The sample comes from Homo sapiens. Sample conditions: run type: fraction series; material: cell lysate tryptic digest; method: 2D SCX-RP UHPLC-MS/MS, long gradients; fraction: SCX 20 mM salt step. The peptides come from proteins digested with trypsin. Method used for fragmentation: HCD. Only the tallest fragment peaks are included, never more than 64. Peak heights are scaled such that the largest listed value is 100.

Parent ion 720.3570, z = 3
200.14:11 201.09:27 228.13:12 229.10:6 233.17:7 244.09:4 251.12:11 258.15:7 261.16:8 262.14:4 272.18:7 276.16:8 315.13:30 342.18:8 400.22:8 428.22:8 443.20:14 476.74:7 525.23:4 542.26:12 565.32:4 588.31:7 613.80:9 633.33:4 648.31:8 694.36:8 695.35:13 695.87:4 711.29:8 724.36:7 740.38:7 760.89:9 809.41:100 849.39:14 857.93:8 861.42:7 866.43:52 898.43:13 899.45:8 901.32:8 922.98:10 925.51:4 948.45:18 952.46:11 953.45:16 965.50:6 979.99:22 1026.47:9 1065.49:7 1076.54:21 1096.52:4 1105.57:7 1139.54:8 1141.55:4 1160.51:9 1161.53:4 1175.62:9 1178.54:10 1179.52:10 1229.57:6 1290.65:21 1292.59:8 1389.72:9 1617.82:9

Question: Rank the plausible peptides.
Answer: AQ[+0.9840]NLNPMVDVKVDTEDIEK - confident

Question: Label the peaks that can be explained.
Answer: 276.16 = y2+, 849.39 = y7+, 948.45 = y8+, 1076.54 = y9+, 1175.62 = y10+, 588.31 = y10++, 1290.65 = y11+, 1389.72 = y12+, 695.35 = y12++, 760.89 = y13++, 1617.82 = y14+, 809.41 = y14++, 866.43 = y15++, 922.98 = y16++, 979.99 = y17++, 201.09 = b2+, 315.13 = b3+, 428.22 = b4+, 542.26 = b5+, 258.15 = y2-H2O+, 857.93 = y15-NH3++, 525.23 = b5-NH3+, 1065.49 = b10-H2O+, 400.22 = a4+, 200.14 = int NL-CO, 228.13 = int NL, 229.10 = int PM, 244.09 = int Q[+0.9840]N, 342.18 = int NLN, 443.20 = int PMVD